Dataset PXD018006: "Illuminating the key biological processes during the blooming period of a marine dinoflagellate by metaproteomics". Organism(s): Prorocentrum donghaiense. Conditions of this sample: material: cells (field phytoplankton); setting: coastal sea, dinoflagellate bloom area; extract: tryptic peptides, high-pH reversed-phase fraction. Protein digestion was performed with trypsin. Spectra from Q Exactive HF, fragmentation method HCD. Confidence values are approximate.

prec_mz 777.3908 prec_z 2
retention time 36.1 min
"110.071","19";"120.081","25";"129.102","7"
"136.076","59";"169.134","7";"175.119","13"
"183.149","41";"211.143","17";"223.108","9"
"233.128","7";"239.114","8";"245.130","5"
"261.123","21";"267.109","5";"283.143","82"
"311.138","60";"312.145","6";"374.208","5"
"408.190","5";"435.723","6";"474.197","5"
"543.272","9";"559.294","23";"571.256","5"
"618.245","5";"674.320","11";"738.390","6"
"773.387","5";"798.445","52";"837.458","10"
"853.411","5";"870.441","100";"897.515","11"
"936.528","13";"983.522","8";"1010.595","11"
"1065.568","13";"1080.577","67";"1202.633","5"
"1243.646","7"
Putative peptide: FYYPIPVDQQQR
P(correct): 0.99
Alternative assignments: n/a
Elemental formula: C73H104N18O20
Mass error: -0.2 ppm
Intensity explained: 73%
Bond coverage: 8 of 11
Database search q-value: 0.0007
Source protein: AP complex mu/sigma subunit domain-containing protein (PCOR1329_LOCUS50147, A0ABN9UNI0)
Measured neutral mass: 1552.767 Da
Order taken from the database: F1-Y2
Assignments:
120.08: imm(F)
136.08: imm(Y)
175.12: y1
183.15: int PI-CO
211.14: int PI
233.13: int YP-CO
261.12: int YP
283.14: a2
311.14: b2
374.21: int YPI
435.72: y7 2+
474.20: b3
559.29: y4
571.26: b4
674.32: y5
773.39: y6
853.41: y7-NH3
870.44: y7
983.52: y8
1080.58: y9
1243.65: y10